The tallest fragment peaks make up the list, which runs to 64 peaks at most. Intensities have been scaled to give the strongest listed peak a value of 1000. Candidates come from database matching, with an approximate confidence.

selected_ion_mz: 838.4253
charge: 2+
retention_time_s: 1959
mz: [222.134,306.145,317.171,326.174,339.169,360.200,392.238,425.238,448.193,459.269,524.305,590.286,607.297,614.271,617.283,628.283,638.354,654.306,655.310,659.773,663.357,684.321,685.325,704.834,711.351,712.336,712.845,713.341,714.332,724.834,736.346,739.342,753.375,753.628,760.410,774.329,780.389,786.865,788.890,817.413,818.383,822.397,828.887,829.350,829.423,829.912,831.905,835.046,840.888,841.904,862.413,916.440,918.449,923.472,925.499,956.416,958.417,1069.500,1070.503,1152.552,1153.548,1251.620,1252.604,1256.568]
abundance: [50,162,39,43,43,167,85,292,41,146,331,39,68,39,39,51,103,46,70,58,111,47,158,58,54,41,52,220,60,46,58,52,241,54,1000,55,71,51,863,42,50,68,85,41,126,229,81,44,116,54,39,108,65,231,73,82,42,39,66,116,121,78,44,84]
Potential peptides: {"VPVEVNDYPGFVANR": "99%"}
Chemical formula: C76H114N20O23 | Monoisotopic mass: 1674.8366 Da | Share of listed intensity explained: 61% | Cleavages seen: 10 of 14 | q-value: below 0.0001 | Observed mass: 1674.836 Da
What each peak is:
360.20 y3
425.24 b4
459.27 y4
524.31 b5
638.35 b6
654.31 internal PVEVND
663.36 y6
736.35 b7-NH3
753.38 b7
760.41 y7
780.39 y14-NH3^2+
788.89 y14^2+
829.42 precursor-H2O^2+
829.91 precursor-NH3^2+
916.44 b8
923.47 y8
1070.50 b10
1152.55 y10
1153.55 y10 13C
1251.62 y11

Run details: Taxon: Flavobacterium sp. F52. Recorded for this sample: strain: DSM2064 (UW101); material: whole cells; medium: minimal A medium with xyloglucan. The sample was digested using trypsin. The peptides were measured on Orbitrap Fusion.